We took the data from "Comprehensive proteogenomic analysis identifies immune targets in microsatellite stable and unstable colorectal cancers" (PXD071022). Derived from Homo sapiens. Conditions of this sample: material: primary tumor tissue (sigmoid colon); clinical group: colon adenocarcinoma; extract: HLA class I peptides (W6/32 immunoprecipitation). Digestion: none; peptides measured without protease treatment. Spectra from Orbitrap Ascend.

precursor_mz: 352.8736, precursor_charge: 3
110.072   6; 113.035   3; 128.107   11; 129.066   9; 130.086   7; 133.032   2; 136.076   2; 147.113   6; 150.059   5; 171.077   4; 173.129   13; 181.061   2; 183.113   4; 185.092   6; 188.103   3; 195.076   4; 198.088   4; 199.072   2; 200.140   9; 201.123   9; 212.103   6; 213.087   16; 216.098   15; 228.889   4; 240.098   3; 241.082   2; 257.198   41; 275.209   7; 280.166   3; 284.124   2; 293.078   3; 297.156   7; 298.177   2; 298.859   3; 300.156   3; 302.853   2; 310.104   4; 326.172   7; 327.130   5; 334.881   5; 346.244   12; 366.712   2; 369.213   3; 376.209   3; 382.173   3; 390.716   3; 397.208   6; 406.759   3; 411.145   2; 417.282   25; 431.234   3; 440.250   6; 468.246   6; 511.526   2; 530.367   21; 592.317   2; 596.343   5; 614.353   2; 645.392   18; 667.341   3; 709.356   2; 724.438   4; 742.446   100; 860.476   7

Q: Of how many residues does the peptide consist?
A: The peptide is 10 residues long.

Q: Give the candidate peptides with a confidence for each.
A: VTNPDIAAKK (99%)

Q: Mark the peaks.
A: 742.446 is y7+, 257.198 is y2-H2O+, 417.282 is y4+, 530.367 is y5+, 645.392 is y6+, 213.087 is int. PD, 216.098 is int. TN, 173.129 is a2+, 346.244 is y3+, 200.140 is int. AK, 201.123 is b2+, 130.086 is y1-NH3+, 275.209 is y2+, 297.156 is b3-H2O+, 326.172 is int. PDI, 397.208 is int. PDIA, 185.092 is int. PD-CO, 468.246 is int. PDIAA, 212.103 is int. NP, 147.113 is y1+, 327.130 is int. NPD, 596.343 is int. PDIAAK, 183.113 is b2-H2O+, 724.438 is y7-H2O+, 198.088 is int. TN-H2O, 188.103 is int. TN-CO, 300.156 is int. DIA

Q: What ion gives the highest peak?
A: m/z 742.446 corresponds to y7+, i.e. the last 7 residues (PDIAAKK), charge 1+.

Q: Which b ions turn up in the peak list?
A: b2.